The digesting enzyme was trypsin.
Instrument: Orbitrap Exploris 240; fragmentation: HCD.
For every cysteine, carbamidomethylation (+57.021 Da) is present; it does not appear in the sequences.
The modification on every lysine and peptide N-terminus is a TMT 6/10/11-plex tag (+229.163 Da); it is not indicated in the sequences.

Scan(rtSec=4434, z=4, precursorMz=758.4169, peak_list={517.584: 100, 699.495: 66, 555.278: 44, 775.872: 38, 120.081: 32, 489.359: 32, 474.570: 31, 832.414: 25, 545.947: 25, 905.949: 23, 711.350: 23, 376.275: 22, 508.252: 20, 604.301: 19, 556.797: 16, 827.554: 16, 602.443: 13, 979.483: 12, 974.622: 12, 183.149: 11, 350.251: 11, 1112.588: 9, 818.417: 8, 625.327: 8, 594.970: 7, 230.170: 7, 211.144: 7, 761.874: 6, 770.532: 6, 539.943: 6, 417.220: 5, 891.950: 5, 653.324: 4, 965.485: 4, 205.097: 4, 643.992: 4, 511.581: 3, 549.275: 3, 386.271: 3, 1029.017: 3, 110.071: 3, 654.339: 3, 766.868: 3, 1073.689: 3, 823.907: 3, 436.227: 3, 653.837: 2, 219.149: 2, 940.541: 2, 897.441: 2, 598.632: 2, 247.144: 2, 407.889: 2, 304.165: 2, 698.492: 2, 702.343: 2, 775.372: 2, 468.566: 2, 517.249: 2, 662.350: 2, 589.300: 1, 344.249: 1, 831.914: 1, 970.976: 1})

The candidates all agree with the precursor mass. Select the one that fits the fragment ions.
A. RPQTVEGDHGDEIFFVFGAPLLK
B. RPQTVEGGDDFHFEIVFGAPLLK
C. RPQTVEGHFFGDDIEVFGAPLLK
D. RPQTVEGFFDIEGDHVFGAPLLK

A; RPQTVEGDHGDEIFFVFGAPLLK.

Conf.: confident, 99%
Ions assigned:
- 110.071: imm(H)
- 120.081: imm(F)
- 183.149: int. PL-CO
- 205.097: int. FG
- 211.144: int. PL
- 219.149: int. FV-CO
- 230.170: cleaved tag
- 247.144: int. FV
- 304.165: int. VFG
- 350.251: y4(2+)
- 376.275: y1
- 386.271: b1
- 417.220: b9(3+)
- 436.227: b10(3+)
- 474.570: b11(3+)
- 489.359: y2
- 517.584: b12(3+)
- 555.278: b13(3+)
- 556.797: b8(2+)
- 602.443: y3
- 604.301: b14(3+)
- 625.327: b9(2+)
- 653.324: b15(3+)
- 653.837: b10(2+)
- 654.339: b10(2+) iso1
- 699.495: y4
- 702.343: b11-H2O(2+)
- 711.350: b11(2+)
- 766.868: b12-H2O(2+)
- 770.532: y5
- 775.872: b12(2+)
- 823.907: b13-NH3(2+)
- 827.554: y6
- 832.414: b13(2+)
- 897.441: b14-NH3(2+)
- 905.949: b14(2+)
- 940.541: b6
- 970.976: b15-NH3(2+)
- 974.622: y7
- 979.483: b15(2+)
- 1029.017: b16(2+)
- 1073.689: y8
- 1112.588: b8